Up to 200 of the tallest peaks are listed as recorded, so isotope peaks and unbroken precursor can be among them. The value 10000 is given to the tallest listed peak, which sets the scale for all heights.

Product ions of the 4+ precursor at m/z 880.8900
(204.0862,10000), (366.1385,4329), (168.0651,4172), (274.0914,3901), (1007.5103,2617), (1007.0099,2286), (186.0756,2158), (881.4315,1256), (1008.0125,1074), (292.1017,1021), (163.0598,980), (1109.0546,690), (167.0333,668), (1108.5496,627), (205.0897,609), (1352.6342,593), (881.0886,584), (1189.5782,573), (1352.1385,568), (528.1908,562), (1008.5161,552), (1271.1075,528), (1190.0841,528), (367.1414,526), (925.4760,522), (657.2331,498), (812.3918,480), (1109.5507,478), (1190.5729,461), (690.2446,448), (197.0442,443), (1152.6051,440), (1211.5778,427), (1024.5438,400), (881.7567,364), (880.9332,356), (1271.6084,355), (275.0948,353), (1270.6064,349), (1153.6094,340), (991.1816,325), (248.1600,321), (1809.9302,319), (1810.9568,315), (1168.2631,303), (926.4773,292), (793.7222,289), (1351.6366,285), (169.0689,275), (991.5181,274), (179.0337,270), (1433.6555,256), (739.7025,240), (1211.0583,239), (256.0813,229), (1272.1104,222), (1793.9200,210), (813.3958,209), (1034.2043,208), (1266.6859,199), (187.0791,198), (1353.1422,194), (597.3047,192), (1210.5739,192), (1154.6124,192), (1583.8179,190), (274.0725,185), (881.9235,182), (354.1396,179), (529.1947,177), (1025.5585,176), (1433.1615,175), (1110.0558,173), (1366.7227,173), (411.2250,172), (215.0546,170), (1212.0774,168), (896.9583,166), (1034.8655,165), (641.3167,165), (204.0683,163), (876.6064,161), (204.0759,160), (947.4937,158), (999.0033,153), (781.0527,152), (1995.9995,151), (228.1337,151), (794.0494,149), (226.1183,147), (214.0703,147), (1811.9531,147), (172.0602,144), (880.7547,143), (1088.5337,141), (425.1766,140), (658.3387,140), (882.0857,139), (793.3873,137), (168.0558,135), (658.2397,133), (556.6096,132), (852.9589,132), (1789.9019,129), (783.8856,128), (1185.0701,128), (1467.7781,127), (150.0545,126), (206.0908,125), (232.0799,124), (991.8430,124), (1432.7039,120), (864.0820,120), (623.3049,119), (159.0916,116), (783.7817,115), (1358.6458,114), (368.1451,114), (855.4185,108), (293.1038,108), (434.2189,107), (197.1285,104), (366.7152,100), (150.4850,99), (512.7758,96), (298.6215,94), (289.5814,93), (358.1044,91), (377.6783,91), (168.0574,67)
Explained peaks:
159.0916 → immonium W
168.0651 → ox HexNAc-2H2O
169.0689 → ox HexNAc-2H2O isotope
186.0756 → ox HexNAc-H2O
187.0791 → ox HexNAc-H2O isotope
204.0862 → ox HexNAc
205.0897 → ox HexNAc isotope
206.0908 → ox HexNAc 2nd isotope
228.1337 → b2
248.1600 → y2
274.0914 → ox NeuAc-H2O
275.0948 → ox NeuAc-H2O isotope
292.1017 → ox NeuAc
293.1038 → ox NeuAc isotope
366.1385 → ox HexHexNAc
367.1414 → ox HexHexNAc isotope
368.1451 → ox HexHexNAc 2nd isotope
411.2250 → y3
528.1908 → ox Hex2HexNAc
529.1947 → ox Hex2HexNAc isotope
597.3047 → y4
641.3167 → b6-NH3
657.2331 → ox HexHexNAcNeuAc
658.2397 → ox HexHexNAcNeuAc isotope
658.3387 → b6
793.3873 → Y3 3+
793.7222 → Y3 3+ isotope
794.0494 → Y3 3+ 2nd isotope
812.3918 → y6
813.3958 → y6 isotope
925.4760 → y7
926.4773 → y7 isotope
1007.0099 → Y1 2+
1007.5103 → Y1 2+ isotope
1008.0125 → Y1 2+ 2nd isotope
1008.5161 → Y1 2+ 3rd isotope
1024.5438 → y8
1108.5496 → Y2 2+
1109.0546 → Y2 2+ isotope
1109.5507 → Y2 2+ 2nd isotope
1110.0558 → Y2 2+ 3rd isotope
1152.6051 → y9
1153.6094 → y9 isotope
1154.6124 → y9 2nd isotope
1189.5782 → Y3 2+
1190.0841 → Y3 2+ isotope
1270.6064 → Y4 2+
1271.1075 → Y4 2+ isotope
1271.6084 → Y4 2+ 2nd isotope
1272.1104 → Y4 2+ 3rd isotope
1351.6366 → Y5 2+
1352.1385 → Y5 2+ isotope
1352.6342 → Y5 2+ 2nd isotope
1353.1422 → Y5 2+ 3rd isotope
1366.7227 → y11
1467.7781 → y12
1809.9302 → Y0
First choice: LN(HexNAc3Hex5NeuAc1)DTTLQVLNTWYTK [highly likely]
Error: +0.7 ppm
Cleavages seen: 10 of 14
Observed mass: 3519.531 Da

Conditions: The proteins underwent trypsin digestion. How were the ions fragmented? By HCD.